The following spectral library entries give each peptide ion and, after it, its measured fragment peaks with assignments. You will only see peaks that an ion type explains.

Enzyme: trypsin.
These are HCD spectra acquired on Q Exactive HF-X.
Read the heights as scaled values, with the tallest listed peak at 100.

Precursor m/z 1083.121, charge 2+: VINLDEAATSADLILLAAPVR
MZ 185.17, ab 41.5, ion a2
MZ 213.16, ab 28.5, ion b2
MZ 327.21, ab 87.1, ion b3
MZ 371.24, ab 87.2, ion y3
MZ 442.28, ab 98.8, ion y4
MZ 513.32, ab 81.1, ion y5
MZ 555.32, ab 35.2, ion b5
MZ 626.40, ab 51.4, ion y6
MZ 739.50, ab 59.6, ion y7
MZ 965.65, ab 30.8, ion y9
MZ 1080.70, ab 28.8, ion y10
MZ 1151.72, ab 51.0, ion y11
MZ 1238.76, ab 70.5, ion y12
MZ 1339.80, ab 100.0, ion y13
MZ 1410.82, ab 77.5, ion y14
MZ 1481.89, ab 47.5, ion y15
MZ 1725.97, ab 36.8, ion y17
Assignment confidence: 90%

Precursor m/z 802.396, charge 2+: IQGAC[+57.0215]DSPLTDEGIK
MZ 101.07, ab 4.4, ion Imm-Q
MZ 129.10, ab 13.3, ion y1-H2O
MZ 130.09, ab 6.4, ion y1-NH3
MZ 133.05, ab 7.9, ion Imm-C(cam)
MZ 147.12, ab 22.4, ion y1
MZ 186.09, ab 6.8, ion internal QG
MZ 214.16, ab 8.3, ion a2
MZ 225.13, ab 26.9, ion b2-NH3
MZ 242.15, ab 82.6, ion b2
MZ 257.13, ab 11.2, ion internal QGA
MZ 276.07, ab 6.8, ion internal C[+57.0215]D
MZ 289.10, ab 4.8, ion internal GAC[+57.0215]
MZ 299.18, ab 39.1, ion b3
MZ 317.22, ab 12.3, ion y3
MZ 342.22, ab 8.1, ion a4
MZ 370.21, ab 16.0, ion b4
MZ 404.13, ab 4.9, ion internal GAC[+57.0215]D
MZ 446.27, ab 19.1, ion y4
MZ 561.30, ab 11.7, ion y5
MZ 662.35, ab 17.7, ion y6
MZ 736.85, ab 20.1, ion y14-H2O 2+
MZ 745.85, ab 14.2, ion y14 2+
MZ 872.49, ab 53.0, ion y8
MZ 959.52, ab 34.2, ion y9
MZ 1074.55, ab 28.3, ion y10
MZ 1234.58, ab 36.3, ion y11
MZ 1305.62, ab 10.7, ion y12
MZ 1344.60, ab 5.1, ion b13
MZ 1362.64, ab 100.0, ion y13
Assignment confidence: 99%

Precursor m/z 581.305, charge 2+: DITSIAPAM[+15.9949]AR
MZ 104.05, ab 13.0, ion Imm-M
MZ 175.12, ab 12.0, ion y1
MZ 201.13, ab 97.9, ion a2
MZ 229.12, ab 65.0, ion b2
MZ 281.15, ab 13.3, ion y5 2+
MZ 302.18, ab 10.4, ion a3
MZ 312.16, ab 13.4, ion b3-H2O
MZ 330.17, ab 15.1, ion b3
MZ 399.19, ab 42.3, ion b4-H2O
MZ 417.20, ab 9.6, ion b4
MZ 497.29, ab 38.8, ion y5-CH4SO
MZ 512.28, ab 12.8, ion b5-H2O
MZ 561.29, ab 89.0, ion y5
MZ 568.33, ab 44.6, ion y6-CH4SO
MZ 572.30, ab 40.7, ion parent-H2O 2+
MZ 632.33, ab 100.0, ion y6
MZ 681.41, ab 15.3, ion y7-CH4SO
MZ 745.41, ab 26.4, ion y7
MZ 768.45, ab 16.9, ion y8-CH4SO
MZ 832.45, ab 28.4, ion y8
MZ 869.50, ab 15.2, ion y9-CH4SO
MZ 933.50, ab 21.6, ion y9
Assignment confidence: 90%